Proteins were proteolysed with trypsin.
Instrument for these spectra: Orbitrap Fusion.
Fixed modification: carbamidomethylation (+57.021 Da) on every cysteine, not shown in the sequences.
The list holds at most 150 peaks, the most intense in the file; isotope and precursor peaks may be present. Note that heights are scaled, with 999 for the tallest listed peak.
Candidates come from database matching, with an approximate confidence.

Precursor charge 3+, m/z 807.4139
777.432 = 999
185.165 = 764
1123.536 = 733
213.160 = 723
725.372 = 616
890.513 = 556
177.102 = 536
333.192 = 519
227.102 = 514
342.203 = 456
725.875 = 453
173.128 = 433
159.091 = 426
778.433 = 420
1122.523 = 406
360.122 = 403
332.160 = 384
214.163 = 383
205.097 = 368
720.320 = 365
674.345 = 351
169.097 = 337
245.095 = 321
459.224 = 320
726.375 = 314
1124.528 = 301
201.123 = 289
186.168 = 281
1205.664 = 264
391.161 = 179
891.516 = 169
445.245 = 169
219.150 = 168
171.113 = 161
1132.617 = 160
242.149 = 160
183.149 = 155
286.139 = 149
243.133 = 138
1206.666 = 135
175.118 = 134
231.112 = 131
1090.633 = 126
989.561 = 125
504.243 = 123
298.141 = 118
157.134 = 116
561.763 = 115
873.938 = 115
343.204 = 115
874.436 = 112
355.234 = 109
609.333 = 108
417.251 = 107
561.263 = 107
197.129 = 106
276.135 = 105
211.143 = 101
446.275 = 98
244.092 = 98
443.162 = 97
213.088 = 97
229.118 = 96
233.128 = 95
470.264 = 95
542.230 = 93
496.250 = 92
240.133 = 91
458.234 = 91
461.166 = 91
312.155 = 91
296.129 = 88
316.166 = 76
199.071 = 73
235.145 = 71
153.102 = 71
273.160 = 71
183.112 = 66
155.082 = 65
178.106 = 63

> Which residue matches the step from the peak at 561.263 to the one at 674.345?
The gap equals 113.082 and corresponds to leucine or isoleucine (L/I), which has a residue mass of 113.084.

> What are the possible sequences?
#1 GFADLGIAPEPM[+15.9949]DTVLPAYLWK (very strong, 99%)

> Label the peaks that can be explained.
777.432,y6
725.372,y12(2+)
890.513,y7
177.102,a2
333.192,y2
725.875,y12(2+) M+1
159.091,immonium W
778.433,y6 M+1
360.122,internal PM[+15.9949]D
332.160,internal PAY
205.097,b2
674.345,b7
726.375,y12(2+) M+2
1205.664,y10
391.161,b4
891.516,y7 M+1
445.245,internal LPAY
242.149,internal GIA
286.139,internal DLG
1206.666,y10 M+1
1090.633,y9
989.561,y8
504.243,b5
298.141,internal APE
873.938,y15(2+)
874.436,y15(2+) M+1
355.234,internal LGIA
609.333,y4
561.263,b6
276.135,b3
446.275,y3
461.166,internal PM[+15.9949]DT
316.166,y2-17
178.106,a2 M+1

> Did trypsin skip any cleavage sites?
None were missed.

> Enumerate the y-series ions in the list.
y2, y3, y4, y6, y7, y8, y9, y10, y12 and y15.

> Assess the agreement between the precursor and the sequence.
Theoretical m/z = 807.4117, thus error = +2.7 ppm.

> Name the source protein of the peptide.
NADH ubiquinone oxidoreductase, putative (SPO3772, Q5LLZ2, Ruegeria pomeroyi), residues 287 to 308.